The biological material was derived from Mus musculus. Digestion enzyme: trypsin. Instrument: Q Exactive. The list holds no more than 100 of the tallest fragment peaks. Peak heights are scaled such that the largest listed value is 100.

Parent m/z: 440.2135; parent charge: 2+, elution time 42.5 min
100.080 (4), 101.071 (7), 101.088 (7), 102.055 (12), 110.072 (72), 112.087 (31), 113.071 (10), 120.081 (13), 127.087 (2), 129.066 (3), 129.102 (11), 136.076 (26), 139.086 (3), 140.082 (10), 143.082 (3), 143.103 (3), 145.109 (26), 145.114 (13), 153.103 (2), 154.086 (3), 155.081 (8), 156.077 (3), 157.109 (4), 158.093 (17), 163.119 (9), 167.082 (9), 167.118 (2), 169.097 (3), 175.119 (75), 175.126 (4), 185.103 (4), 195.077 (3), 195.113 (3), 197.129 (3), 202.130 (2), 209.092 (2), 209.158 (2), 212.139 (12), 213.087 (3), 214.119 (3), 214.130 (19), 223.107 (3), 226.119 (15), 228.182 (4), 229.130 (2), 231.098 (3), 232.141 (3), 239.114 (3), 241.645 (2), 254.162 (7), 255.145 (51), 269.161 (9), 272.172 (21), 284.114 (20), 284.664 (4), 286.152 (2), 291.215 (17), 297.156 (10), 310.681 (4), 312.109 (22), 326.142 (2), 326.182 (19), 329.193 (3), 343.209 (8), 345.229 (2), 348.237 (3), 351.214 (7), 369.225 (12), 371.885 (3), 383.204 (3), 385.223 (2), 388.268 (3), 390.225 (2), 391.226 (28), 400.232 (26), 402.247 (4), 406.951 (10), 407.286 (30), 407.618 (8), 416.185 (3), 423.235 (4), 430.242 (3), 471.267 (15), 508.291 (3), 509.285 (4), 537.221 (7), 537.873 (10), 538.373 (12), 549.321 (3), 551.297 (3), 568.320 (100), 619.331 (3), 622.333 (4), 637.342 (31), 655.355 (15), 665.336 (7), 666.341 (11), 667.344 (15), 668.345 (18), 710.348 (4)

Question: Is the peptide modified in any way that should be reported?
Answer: Yes, this peptide has an iTRAQ 4-plex tag on the N-terminus and phosphorylation on S1.

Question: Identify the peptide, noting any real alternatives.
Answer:
1. [+144.1021]-S[+79.9663]PGAAPR (0.98)

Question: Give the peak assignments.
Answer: 112.09: imm R-NH3, 145.11: cleaved tag, 157.11: y1-H2O, 158.09: y1-NH3, 175.12: y1, 226.12: int PGA, 254.16: y2-H2O, 255.15: y2-NH3, 272.17: y2, 284.11: a1, 284.66: y6++, 297.16: int PGAA, 312.11: b1, 326.18: y3-NH3, 343.21: y3, 391.23: parent-H3PO4++, 471.27: y5, 537.22: b4, 551.30: y6-NH3, 568.32: y6

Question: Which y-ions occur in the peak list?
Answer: y1, y2, y3, y5 and y6.

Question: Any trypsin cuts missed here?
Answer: It has none.

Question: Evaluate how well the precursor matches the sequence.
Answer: The calculated m/z comes out at 440.2139, for an error of -1.0 ppm.

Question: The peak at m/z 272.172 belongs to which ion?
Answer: m/z 272.172 is identified as y2, representing the last 2 residues (PR), charge 1+.